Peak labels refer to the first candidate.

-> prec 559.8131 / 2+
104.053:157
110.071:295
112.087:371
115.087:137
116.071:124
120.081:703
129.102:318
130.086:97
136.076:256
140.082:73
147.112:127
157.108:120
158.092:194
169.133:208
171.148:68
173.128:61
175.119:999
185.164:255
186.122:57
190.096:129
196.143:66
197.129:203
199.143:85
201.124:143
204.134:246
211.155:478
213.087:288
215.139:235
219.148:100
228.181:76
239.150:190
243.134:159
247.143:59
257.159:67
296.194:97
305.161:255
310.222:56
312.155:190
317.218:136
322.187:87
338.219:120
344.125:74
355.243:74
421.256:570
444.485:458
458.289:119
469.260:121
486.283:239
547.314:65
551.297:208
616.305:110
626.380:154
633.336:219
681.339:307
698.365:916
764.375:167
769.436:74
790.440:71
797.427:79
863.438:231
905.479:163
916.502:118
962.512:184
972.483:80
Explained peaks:
- y1 +R, 175.119
- y2 +F, 322.187
- y3 +V, 421.256
- y5 +PD, 633.336
- y6 +M, 764.375
- y7 +V, 863.438
- y8 +V, 962.512
- b3 +RVV, 355.243
- b4 +M, 486.283
- b6 +PD, 698.365
- b7 +V, 797.427
- y1-H2O, 157.108
- y1-NH3, 158.092
- y2-NH3, 305.161
- y5-NH3, 616.305
- b2-NH3, 239.150
- b3-NH3, 338.219
- b4-NH3, 469.260
- b6-NH3, 681.339
- a2, 228.181
- a4, 458.289
- a7, 769.436
- parent-NH3^2, 551.297
- VV-CO internal, 171.148
- VV internal, 199.143
- PD internal, 213.087
- VF-CO internal, 219.148
- VF internal, 247.143
- PDV internal, 312.155
- MPD internal, 344.125
- Imm-M, 104.053
- Imm-R-NH3, 112.087
- Imm-F, 120.081
Putative peptide: RVVMPDVFR
Confidence: 0.99
Monoisotopic mass: 1117.6066 Da
Precursor error: +4.5 ppm
Intensity explained: 60%
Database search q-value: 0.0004
Neutral mass: 1117.612 Da

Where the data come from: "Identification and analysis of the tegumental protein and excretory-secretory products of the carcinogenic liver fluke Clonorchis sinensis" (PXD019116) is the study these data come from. The study covers Rattus norvegicus and Clonorchis sinensis. Experimental condition: time: adult stage. Peptides were generated by digestion with trypsin. Instrument of acquisition: LTQ Orbitrap Elite.